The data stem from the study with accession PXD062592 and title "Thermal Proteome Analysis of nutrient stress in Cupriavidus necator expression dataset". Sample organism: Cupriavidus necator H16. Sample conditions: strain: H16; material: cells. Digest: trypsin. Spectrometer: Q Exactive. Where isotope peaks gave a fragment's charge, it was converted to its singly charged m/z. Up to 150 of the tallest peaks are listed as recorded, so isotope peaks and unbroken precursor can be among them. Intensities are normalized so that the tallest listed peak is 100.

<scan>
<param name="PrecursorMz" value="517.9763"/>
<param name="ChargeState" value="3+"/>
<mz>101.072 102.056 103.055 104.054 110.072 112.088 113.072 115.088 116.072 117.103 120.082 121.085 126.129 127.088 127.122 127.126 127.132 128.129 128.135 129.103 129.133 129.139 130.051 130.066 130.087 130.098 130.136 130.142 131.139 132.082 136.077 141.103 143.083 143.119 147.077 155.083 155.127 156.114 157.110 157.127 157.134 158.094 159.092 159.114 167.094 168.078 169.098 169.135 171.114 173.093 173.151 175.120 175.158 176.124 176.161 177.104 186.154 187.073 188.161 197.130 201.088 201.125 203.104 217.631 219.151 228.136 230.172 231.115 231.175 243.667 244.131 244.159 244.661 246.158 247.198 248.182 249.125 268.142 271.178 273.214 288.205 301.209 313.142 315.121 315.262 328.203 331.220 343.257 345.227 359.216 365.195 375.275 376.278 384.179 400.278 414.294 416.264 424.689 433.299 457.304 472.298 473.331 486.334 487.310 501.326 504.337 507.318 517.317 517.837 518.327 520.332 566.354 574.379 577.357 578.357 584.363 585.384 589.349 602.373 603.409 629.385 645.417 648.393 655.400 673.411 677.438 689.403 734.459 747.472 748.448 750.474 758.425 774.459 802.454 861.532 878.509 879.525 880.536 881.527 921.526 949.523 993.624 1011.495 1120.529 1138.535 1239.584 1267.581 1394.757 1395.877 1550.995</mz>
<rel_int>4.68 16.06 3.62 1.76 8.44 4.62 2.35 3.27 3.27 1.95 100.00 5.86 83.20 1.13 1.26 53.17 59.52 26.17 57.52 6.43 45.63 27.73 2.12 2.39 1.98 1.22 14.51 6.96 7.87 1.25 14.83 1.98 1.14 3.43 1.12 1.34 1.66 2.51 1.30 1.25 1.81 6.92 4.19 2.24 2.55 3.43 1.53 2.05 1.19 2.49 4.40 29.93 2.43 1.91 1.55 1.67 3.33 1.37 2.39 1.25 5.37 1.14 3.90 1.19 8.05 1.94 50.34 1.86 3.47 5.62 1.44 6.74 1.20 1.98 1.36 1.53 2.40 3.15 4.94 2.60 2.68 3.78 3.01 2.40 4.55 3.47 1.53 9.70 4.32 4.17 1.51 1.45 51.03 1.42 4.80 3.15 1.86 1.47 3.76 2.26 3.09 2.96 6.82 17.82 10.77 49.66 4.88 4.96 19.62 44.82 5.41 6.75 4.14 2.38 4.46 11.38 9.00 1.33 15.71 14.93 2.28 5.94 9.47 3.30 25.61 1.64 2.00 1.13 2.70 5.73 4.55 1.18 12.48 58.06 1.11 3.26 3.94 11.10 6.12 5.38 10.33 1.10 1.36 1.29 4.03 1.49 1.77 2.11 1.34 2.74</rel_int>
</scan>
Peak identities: imm. Q = 101.072, imm. E = 102.056, imm. F = 120.082, imm. F+i = 121.085, tag reporter = 126.129, tag reporter = 127.122, tag reporter = 127.126, tag reporter = 127.132, tag reporter = 128.129, tag reporter = 128.135, tag reporter = 129.133, tag reporter = 129.139, tag reporter = 130.136, tag reporter = 130.142, tag reporter = 131.139, int. TA-H2O = 155.083, int. TA = 173.093, int. AE = 201.088, int. TT = 203.104, int. VQ = 228.136, tag ion = 230.172, tag ion+i = 231.175, y2-NH3^2 = 244.159, y2-NH3^2+i = 244.661, a1 = 315.262, b1 = 343.257, y1 = 376.278, b2 = 400.278, a3 = 473.331, y2-NH3 = 487.310, b3 = 501.326, y2 = 504.337, a4 = 574.379, b4-H2O = 584.363, b4 = 602.373, y3 = 603.409, a5 = 645.417, b5-H2O = 655.400, b5 = 673.411, y4 = 750.474, a6 = 774.459, b6 = 802.454, y5 = 879.525, a7 = 921.526, b7 = 949.523
Candidates, best first:
- (tmt)-LGTTAEFVQK(tmt) (firm)
Mods: a TMT 6/10/11-plex tag on the N-terminus and a TMT 6/10/11-plex tag on K10
Theoretical neutral mass: 1550.9074 Da
Bond coverage: 9 of 9
From protein: ABC-type transporter, periplasmic component: NitT family (H16_A0359, Q0KER1)
Protein positions: 268-277
Organism: Cupriavidus necator
Precursor neutral mass: 1550.907 Da
Termini: one end was not made by the enzyme
Order not shown by the fragments: none